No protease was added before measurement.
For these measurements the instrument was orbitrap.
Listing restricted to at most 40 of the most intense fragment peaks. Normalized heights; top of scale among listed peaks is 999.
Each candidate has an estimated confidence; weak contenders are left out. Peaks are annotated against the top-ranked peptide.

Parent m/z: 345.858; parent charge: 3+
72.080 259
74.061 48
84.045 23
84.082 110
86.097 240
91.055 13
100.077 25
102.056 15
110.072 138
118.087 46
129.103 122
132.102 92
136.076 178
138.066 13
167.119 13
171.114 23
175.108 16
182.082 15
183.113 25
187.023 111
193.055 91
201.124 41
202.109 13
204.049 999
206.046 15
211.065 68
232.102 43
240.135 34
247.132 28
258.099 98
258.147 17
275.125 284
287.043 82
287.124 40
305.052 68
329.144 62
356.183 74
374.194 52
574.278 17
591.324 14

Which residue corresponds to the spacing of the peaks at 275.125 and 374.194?
The step is 99.069; valine (V) has residue mass 99.068 and matches it.

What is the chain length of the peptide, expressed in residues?
Number of residues: 9.

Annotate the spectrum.
y1	132.102
y5	591.324
b2	275.125
b2^2	138.066
b3	374.194
b5	574.278
b3-18	356.183
a2	247.132
immonium V	72.080
immonium T	74.061
immonium E-18	84.045
immonium K-17	84.082
immonium L/I	86.097
immonium E	102.056
immonium H	110.072

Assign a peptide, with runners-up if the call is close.
HHVAEKTTL
Estimated confidence: 99%

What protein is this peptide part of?
WD repeat-containing protein 62 (WDR62, O43379), residues 623 to 631.

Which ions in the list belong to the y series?
y1 and y5.